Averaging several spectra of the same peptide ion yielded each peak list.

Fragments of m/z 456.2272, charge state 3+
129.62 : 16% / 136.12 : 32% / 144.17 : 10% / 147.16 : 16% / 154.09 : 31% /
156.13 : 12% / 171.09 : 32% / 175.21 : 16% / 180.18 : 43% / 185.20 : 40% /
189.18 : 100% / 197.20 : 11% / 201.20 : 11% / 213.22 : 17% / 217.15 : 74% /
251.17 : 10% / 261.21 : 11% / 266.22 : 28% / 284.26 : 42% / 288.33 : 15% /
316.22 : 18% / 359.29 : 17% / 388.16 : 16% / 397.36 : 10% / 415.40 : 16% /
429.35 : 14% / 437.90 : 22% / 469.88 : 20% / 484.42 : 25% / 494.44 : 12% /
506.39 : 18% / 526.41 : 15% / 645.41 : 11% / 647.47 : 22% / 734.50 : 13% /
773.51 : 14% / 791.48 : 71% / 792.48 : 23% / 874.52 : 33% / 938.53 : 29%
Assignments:
  189.18 a2
  217.15 b2
  791.48 y7
  284.26 y2
  136.12 imm. Y
  938.53 y8
  266.22 y2-H2O
  484.42 y4
  792.48 y7 13C
  647.47 y5
  469.88 y8++
  316.22 b3
  147.16 y1
  288.33 a3
  526.41 y9++
  773.51 y7-H2O
  429.35 b4
  734.50 y6
  397.36 y3
Best match: SEVLM[Oxidation]GSYSLHK
Confidence in the match: near certain
Other possibilities: none in contention
Molecular formula: C59H95N15O20S
Theoretical neutral mass: 1365.6599 Da
Cleavages seen: 10 of 11
Order not fixed by the main ion series: S1-E2

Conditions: Organism of origin: Zea mays. Precursor fragmentation: HCD. Fragment tolerance: 0.5 m/z.